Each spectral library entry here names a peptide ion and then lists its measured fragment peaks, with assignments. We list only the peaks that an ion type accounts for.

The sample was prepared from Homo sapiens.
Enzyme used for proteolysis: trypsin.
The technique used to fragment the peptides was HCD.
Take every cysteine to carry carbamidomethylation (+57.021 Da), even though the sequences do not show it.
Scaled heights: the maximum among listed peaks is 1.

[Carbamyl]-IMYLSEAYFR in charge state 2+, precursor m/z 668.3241
104.053 [0.333](Imm-M)  120.081 [0.060](Imm-F)  129.103 [0.647](a1+)  136.076 [0.277](Imm-Y)  157.097 [0.627](b1+)
158.093 [0.019](y1-NH3+)  175.119 [0.164](y1+)  201.124 [0.048](int LS)  217.082 [0.019](int SE)  235.108 [0.019](int AY)
249.160 [0.097](int YL-CO)  260.144 [0.066](a2+)  267.117 [0.135](int MY-CO)  277.155 [0.041](int YL)  288.121 [0.045](int SEA)
288.138 [0.761](b2+)  295.111 [0.085](int MY)  305.162 [0.065](y2-NH3+)  322.188 [0.110](y2+)  364.186 [0.016](int YLS)
408.196 [0.050](int MYL)  423.210 [0.039](a3+)  451.202 [0.246](b3+)  468.225 [0.038](y3-NH3+)  485.252 [0.126](y3+)
539.262 [0.018](y4-NH3+)  556.288 [0.264](y4+)  564.287 [0.049](b4+)  685.331 [0.190](y5+)  754.351 [0.028](y6-H2O+)
755.340 [0.021](y6-NH3+)  772.363 [1.000](y6+)  867.437 [0.028](y7-H2O+)  868.427 [0.019](y7-NH3+)  885.447 [0.660](y7+)
1030.499 [0.021](y8-H2O+)  1048.511 [0.639](y8+)  1179.552 [0.351](y9+)
Confidence: confident

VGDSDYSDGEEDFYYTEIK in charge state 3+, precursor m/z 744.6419
120.081 [0.678](Imm-F)  129.102 [0.098](a2+)  130.086 [0.093](y1-NH3+)  136.076 [0.851](Imm-Y)  147.113 [0.171](y1+)
159.076 [0.049](int GE-CO)  187.071 [0.126](int GE)  203.066 [0.074](int DS)  227.066 [0.093](int ED-H2O)  231.097 [0.111](int TE)
235.108 [0.160](int DF-CO)  245.076 [0.066](int ED)  260.088 [0.056](int GDS)  260.197 [0.332](y2+)  263.102 [0.059](int DF)
272.124 [0.064](b3+)  283.144 [0.112](int FY-CO)  299.139 [0.086](int YY-CO)  302.098 [0.053](int DGE)  311.138 [0.049](int FY)
327.134 [0.071](int YY)  366.128 [0.073](int SDY)  371.229 [0.166](y3-H2O+)  375.114 [0.089](int GDSD)  376.151 [0.125](int YTE-H2O)
389.239 [0.108](y3+)  394.160 [0.143](int YTE)  410.169 [0.067](int YYT-H2O)  428.179 [0.079](int YYT)  431.141 [0.055](int DGEE)
456.172 [0.113](b5-H2O+)  474.183 [0.183](b5+)  490.287 [0.496](y4+)  507.245 [0.056](int YTEI)  557.225 [0.091](int YYTE)
609.249 [0.056](a6+)  619.234 [0.059](b6-H2O+)  635.337 [0.064](y5-H2O+)  637.247 [0.174](b6+)  653.351 [1.000](y5+)
706.269 [0.051](b7-H2O+)  724.277 [0.053](b7+)  816.413 [0.850](y6+)  839.303 [0.117](b8+)  896.325 [0.053](b9+)
963.482 [0.281](y7+)  1007.353 [0.060](b10-H2O+)  1025.368 [0.117](b10+)  1078.512 [0.253](y8+)  1189.548 [0.053](y9-H2O+)
1207.551 [0.148](y9+)  1251.439 [0.067](b12-H2O+)  1269.440 [0.246](b12+)
Confidence: confident